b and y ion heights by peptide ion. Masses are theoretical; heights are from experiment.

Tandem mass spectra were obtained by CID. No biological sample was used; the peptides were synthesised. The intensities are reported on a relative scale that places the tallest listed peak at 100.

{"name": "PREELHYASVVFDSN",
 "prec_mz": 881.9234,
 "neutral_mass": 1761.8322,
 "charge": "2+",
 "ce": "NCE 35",
 "masses": [335.1198, 383.2037, 463.2299, 482.1881, 498.7485, 512.2463, 542.2645, 581.2566, 591.7988, 625.3304, 626.3038, 641.3329, 680.3250, 690.8251, 714.8671, 755.3464, 762.3893, 767.3570, 772.3806, 815.8966, 833.3970, 838.3941, 925.4526, 996.4897, 1001.4575, 1083.5217, 1138.5164, 1182.5902, 1251.6005, 1281.6586, 1428.7271, 1543.7540],
 "heights": [2, 1, 3, 8, 5, 7, 8, 9, 17, 11, 3, 22, 4, 1, 34, 1, 29, 16, 100, 42, 5, 9, 23, 24, 7, 5, 8, 36, 3, 38, 3, 1],
 "label": ["y3", "b3", "b7 2+", "y4", "b8 2+", "b4", "b9 2+", "y5", "b10 2+", "b5", "y11 2+", "b11 2+", "y6", "y12 2+", "b12 2+", "y13 2+", "b6", "y7", "b13 2+", "b14 2+", "y14 2+", "y8", "b7", "b8", "y9", "b9", "y10", "b10", "y11", "b11", "b12", "b13"]}

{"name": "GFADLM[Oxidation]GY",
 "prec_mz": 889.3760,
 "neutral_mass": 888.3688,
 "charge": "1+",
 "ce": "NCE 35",
 "masses": [276.1343, 386.1380, 391.1612, 499.2221, 504.2453, 614.2490, 651.2807, 685.2861, 708.3021],
 "heights": [2, 35, 4, 16, 29, 24, 100, 28, 41],
 "label": ["b3", "y3", "b4", "y4", "b5", "y5", "b6", "y6", "b7"]}

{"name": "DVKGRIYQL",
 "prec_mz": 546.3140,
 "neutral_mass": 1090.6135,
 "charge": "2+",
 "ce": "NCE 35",
 "masses": [215.1026, 260.1605, 400.2191, 416.7374, 423.2238, 439.2664, 480.7667, 488.8005, 556.3202, 669.4042, 692.4090, 749.4304, 832.4676, 877.5254, 960.5261],
 "heights": [3, 2, 1, 2, 10, 65, 19, 100, 2, 5, 1, 34, 9, 10, 1],
 "label": ["b2", "y2", "b4", "b7 2+", "y3", "y7 2+", "b8 2+", "y8 2+", "b5", "b6", "y5", "y6", "b7", "y7", "b8"]}

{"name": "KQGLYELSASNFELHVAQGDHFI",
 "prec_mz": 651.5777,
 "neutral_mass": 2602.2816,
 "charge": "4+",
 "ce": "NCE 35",
 "masses": [341.8384, 358.6718, 360.1898, 394.1903, 416.2292, 422.5473, 427.2664, 443.7245, 460.2478, 471.5701, 495.7664, 509.5844, 512.2540, 531.2562, 538.5951, 539.2824, 562.2741, 568.7960, 573.2897, 588.2776, 590.3297, 591.2848, 596.3038, 606.3124, 628.9795, 629.9915, 633.3173, 669.8381, 671.9937, 672.6777, 691.6848, 706.8515, 716.3362, 719.3723, 726.3481, 730.0272, 734.3594, 763.8730, 775.7134, 783.0500, 787.3734, 790.9014, 807.3890, 824.7363, 825.7361, 832.4564, 842.9075, 859.4308, 886.4418, 908.9650, 919.4883, 942.9656, 944.4836, 990.5255, 1077.5575],
 "heights": [1, 2, 3, 3, 8, 1, 5, 1, 11, 2, 11, 2, 4, 4, 6, 10, 12, 7, 5, 16, 6, 11, 8, 11, 29, 35, 21, 4, 1, 6, 8, 34, 11, 22, 2, 2, 3, 36, 6, 4, 7, 4, 100, 22, 10, 15, 53, 9, 71, 8, 6, 9, 6, 3, 1],
 "label": ["y9 3+", "y6 2+", "b6 2+", "y7 2+", "y3", "y11 3+", "b4", "y8 2+", "b8 2+", "y12 3+", "b9 2+", "y13 3+", "y9 2+", "y4", "y14 3+", "b10 2+", "y15 3+", "y10 2+", "b15 3+", "y5", "b5", "y16 3+", "b11 2+", "b16 3+", "y17 3+", "b17 3+", "y11 2+", "b12 2+", "y18 3+", "b18 3+", "b19 3+", "y12 2+", "y6", "b6", "y19 3+", "b20 3+", "b13 2+", "y13 2+", "b21 3+", "y21 3+", "y7", "b14 2+", "y14 2+", "b22 3+", "y22 3+", "b7", "y15 2+", "b15 2+", "y8", "b16 2+", "b8", "y17 2+", "b17 2+", "b9", "b10"]}

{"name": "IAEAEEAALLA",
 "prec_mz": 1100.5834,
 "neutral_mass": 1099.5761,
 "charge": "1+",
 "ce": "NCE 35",
 "masses": [714.3304, 785.3676, 898.4517, 1011.5357],
 "heights": [3, 20, 81, 100],
 "label": ["b7", "b8", "b9", "b10"]}